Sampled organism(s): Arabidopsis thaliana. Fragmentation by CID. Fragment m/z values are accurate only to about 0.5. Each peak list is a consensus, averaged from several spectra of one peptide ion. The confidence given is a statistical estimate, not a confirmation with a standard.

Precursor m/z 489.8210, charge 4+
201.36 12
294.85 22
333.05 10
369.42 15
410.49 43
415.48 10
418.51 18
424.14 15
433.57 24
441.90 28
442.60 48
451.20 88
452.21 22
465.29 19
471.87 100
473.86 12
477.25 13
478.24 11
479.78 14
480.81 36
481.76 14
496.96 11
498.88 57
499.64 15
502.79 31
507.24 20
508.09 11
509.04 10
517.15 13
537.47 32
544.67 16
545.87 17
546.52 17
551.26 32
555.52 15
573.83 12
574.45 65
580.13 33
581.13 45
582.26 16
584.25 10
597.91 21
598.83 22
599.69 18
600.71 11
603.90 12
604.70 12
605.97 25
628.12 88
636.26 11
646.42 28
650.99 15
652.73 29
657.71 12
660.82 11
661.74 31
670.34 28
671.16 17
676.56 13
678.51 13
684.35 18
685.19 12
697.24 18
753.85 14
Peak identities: 442.60 y2 2+ | 451.20 y1 | 452.21 y1 M+1 | 471.87 b6-H2O 2+ | 480.81 b6 2+ | 498.88 y3 2+ | 537.47 b7 2+ | 555.52 y4 2+ | 605.97 y5 2+
Peptide: (+304.21)-QIAETLIK(+304.21)K(+304.21)
P(correct): 0.99
Other contenders: none
Modifications: an iTRAQ 8-plex tag on the N-terminus, an iTRAQ 8-plex tag on K8 and an iTRAQ 8-plex tag on K9; Formula: C68[13C]21H158N21[15N]3O23; Theoretical neutral mass: 1955.2547 Da; From protein: PsbP-like protein 1, chloroplastic (PPL1, P82538); Position in protein: 141-149; Taxon: Arabidopsis thaliana